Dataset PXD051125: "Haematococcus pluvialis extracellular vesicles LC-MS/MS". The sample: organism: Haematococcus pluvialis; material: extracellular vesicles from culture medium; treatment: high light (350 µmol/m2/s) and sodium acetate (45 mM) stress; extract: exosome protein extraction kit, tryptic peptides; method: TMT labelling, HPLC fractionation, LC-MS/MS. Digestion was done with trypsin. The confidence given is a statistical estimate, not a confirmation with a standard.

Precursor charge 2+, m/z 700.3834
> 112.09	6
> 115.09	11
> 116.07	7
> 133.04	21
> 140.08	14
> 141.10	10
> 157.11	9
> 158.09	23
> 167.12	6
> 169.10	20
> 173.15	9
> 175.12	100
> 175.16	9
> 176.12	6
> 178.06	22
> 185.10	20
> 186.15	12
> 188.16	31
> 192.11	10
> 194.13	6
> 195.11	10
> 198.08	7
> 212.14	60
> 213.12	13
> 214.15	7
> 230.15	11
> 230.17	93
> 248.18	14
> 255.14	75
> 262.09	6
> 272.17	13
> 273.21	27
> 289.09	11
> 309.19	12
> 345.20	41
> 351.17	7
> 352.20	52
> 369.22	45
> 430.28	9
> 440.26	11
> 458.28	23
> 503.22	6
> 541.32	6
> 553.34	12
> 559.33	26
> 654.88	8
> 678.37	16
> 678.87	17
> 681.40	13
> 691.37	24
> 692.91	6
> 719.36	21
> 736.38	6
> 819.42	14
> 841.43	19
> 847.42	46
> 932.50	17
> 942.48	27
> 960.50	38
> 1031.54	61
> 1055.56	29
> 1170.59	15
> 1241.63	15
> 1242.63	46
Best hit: [TMT6plex]-DLTC[Carbamidomethyl]QLAPPR [secure]
Mods: a TMT 6/10/11-plex tag on the N-terminus and carbamidomethylation on C4; Monoisotopic mass: 1398.7492 Da; Bond coverage: 9 of 9; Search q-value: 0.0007; Residues the ladder does not order: none
Peak identities:
> 112.09	6 [R-NH3 immonium]
> 115.09	11 [unassigned]
> 116.07	7 [unassigned]
> 133.04	21 [C(cam) immonium]
> 140.08	14 [unassigned]
> 141.10	10 [internal AP-CO]
> 157.11	9 [y1-H2O]
> 158.09	23 [y1-NH3]
> 167.12	6 [internal PP-CO]
> 169.10	20 [internal AP]
> 173.15	9 [unassigned]
> 175.12	100 [y1]
> 175.16	9 [unassigned]
> 176.12	6 [unassigned]
> 178.06	22 [unassigned]
> 185.10	20 [unassigned]
> 186.15	12 [unassigned]
> 188.16	31 [unassigned]
> 192.11	10 [unassigned]
> 194.13	6 [unassigned]
> 195.11	10 [internal PP]
> 198.08	7 [unassigned]
> 212.14	60 [unassigned]
> 213.12	13 [unassigned]
> 214.15	7 [unassigned]
> 230.15	11 [unassigned]
> 230.17	93 [intact tag]
> 248.18	14 [unassigned]
> 255.14	75 [y2-NH3]
> 262.09	6 [internal TC[Carbamidomethyl]]
> 272.17	13 [y2]
> 273.21	27 [unassigned]
> 289.09	11 [internal C[Carbamidomethyl]Q]
> 309.19	12 [unassigned]
> 345.20	41 [b1]
> 351.17	7 [unassigned]
> 352.20	52 [y3-NH3]
> 369.22	45 [y3]
> 430.28	9 [a2]
> 440.26	11 [y4]
> 458.28	23 [b2]
> 503.22	6 [internal LTC[Carbamidomethyl]Q]
> 541.32	6 [b3-H2O]
> 553.34	12 [y5]
> 559.33	26 [b3]
> 654.88	8 [unassigned]
> 678.37	16 [unassigned]
> 678.87	17 [unassigned]
> 681.40	13 [y6]
> 691.37	24 [prec-H2O^2+]
> 692.91	6 [unassigned]
> 719.36	21 [b4]
> 736.38	6 [unassigned]
> 819.42	14 [a5]
> 841.43	19 [y7]
> 847.42	46 [b5]
> 932.50	17 [a6]
> 942.48	27 [y8]
> 960.50	38 [b6]
> 1031.54	61 [b7]
> 1055.56	29 [y9]
> 1170.59	15 [unassigned]
> 1241.63	15 [unassigned]
> 1242.63	46 [unassigned]